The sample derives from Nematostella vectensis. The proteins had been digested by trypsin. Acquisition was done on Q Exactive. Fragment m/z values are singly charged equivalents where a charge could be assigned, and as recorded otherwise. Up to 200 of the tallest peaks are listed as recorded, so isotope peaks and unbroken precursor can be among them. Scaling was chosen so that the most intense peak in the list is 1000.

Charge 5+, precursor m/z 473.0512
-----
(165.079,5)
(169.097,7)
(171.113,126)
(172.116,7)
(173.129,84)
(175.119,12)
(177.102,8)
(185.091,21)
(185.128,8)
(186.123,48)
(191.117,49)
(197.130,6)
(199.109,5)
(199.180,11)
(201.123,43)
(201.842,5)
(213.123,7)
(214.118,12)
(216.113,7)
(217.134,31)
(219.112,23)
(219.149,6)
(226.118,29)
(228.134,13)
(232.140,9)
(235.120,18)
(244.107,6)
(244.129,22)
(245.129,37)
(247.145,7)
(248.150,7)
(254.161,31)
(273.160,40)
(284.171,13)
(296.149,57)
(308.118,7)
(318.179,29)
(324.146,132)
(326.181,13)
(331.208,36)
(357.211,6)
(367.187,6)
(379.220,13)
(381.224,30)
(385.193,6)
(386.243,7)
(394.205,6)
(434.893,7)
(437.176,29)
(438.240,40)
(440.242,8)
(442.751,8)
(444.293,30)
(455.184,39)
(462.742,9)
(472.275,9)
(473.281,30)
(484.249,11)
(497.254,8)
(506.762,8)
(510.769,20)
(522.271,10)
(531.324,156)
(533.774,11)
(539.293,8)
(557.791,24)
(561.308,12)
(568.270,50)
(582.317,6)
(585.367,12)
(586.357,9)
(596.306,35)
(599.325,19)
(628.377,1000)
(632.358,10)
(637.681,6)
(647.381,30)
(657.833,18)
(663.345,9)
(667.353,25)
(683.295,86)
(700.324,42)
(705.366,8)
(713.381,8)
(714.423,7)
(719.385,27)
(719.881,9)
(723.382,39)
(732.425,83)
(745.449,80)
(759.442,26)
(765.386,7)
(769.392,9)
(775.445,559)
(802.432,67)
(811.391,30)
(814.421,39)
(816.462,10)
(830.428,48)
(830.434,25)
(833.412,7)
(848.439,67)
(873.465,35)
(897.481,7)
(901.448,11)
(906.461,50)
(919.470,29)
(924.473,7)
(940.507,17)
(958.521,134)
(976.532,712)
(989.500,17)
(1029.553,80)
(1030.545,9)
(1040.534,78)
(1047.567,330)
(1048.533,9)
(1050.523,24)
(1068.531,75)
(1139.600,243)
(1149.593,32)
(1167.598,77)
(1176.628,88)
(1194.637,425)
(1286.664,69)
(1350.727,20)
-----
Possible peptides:
#1 HWMLDKLSGVFAPRPSTGPHK: 99%
Formula: C108H165N31O27S
Precursor mass error: -0.7 ppm
Share of listed intensity explained: 51%
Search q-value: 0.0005
Protein's organism: Nematostella vectensis
Observed mass: 2360.220 Da
Stretches of unproven order: H1-W2, P15-S16, T17-G18, H20-K21
Annotation:
mz,ion
169.097,int AP
173.129,int LS-CO
185.091,int PS
191.117,y(3)++
201.123,int LS
219.112,int FA
219.149,int VF-CO
235.120,int PH
244.129,int DK
247.145,int VF
254.161,int PR
284.171,y(2)
296.149,a(2)
318.179,int VFA
324.146,b(2)
326.181,y(9)+++
357.211,int LDK
381.224,y(3)
437.176,b(3)-H2O
440.242,y(8)++
455.184,b(3)
462.742,b(7)++
497.254,b(8)-H2O++
522.271,y(5)-NH3
539.293,y(5)
568.270,b(4)
657.833,b(11)++
667.353,y(13)-NH3++
683.295,b(5)
705.366,y(7)-H2O
719.385,y(14)++
719.881,y(14)++ iso1
723.382,y(7)
811.391,b(6)
897.481,y(17)++
906.461,b(7)-H2O
924.473,b(7)
958.521,y(9)-H2O
976.532,y(9)
1029.553,y(10)-H2O
1040.534,a(9)
1047.567,y(10)
1050.523,b(9)-H2O
1068.531,b(9)
1139.600,a(10)
1149.593,b(10)-H2O
1167.598,b(10)
1176.628,y(11)-H2O
1194.637,y(11)
1350.727,y(13)